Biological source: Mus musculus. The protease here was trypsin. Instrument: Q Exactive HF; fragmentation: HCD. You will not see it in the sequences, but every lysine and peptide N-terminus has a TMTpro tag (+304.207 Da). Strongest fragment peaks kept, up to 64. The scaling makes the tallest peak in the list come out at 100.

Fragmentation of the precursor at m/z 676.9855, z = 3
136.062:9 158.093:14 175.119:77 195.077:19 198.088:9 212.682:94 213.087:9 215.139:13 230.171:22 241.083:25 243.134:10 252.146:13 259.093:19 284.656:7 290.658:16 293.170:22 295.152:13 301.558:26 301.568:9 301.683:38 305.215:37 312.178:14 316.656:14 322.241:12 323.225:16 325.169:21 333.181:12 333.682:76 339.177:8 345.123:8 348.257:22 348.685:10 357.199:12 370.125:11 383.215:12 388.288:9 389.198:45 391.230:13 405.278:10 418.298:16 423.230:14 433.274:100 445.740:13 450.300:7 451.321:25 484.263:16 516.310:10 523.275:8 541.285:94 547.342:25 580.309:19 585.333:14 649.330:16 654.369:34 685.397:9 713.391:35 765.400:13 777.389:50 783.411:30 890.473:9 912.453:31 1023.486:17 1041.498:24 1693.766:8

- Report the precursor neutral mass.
  By the relation M = (m/z − 1.00728) × 3, M is 2027.935 Da.

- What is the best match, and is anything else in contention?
  QM(+15.99)S(+79.97)QLEEELGTAHR
Estimated confidence: very high, 99%

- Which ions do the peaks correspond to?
  175.119: y1
312.178: y2
383.215: y3
484.263: y4
541.285: y5
654.369: y6
783.411: y7
912.453: y8
1041.498: y9
433.274: b1
580.309: b2
158.093: y1-NH3
295.152: y2-NH3
523.275: y5-H2O
765.400: y7-H2O
1023.486: y9-H2O
516.310: b2-CH4SO
649.330: b3-H3PO4
777.389: b4-H3PO4
890.473: b5-H3PO4
405.278: a1
215.139: int. LE-CO
241.083: int. EE-H2O
243.134: int. LE
259.093: int. EE
305.215: intact tag

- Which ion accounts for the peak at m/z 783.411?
  m/z 783.411, ion y7, the last 7 residues (ELGTAHR), charge 1+.

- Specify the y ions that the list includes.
  y1, y2, y3, y4, y5, y6, y7, y8 and y9.

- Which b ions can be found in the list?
  b1 and b2.

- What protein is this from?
  Liprin-alpha-3 (Ppfia3, P60469), residues 262 to 275.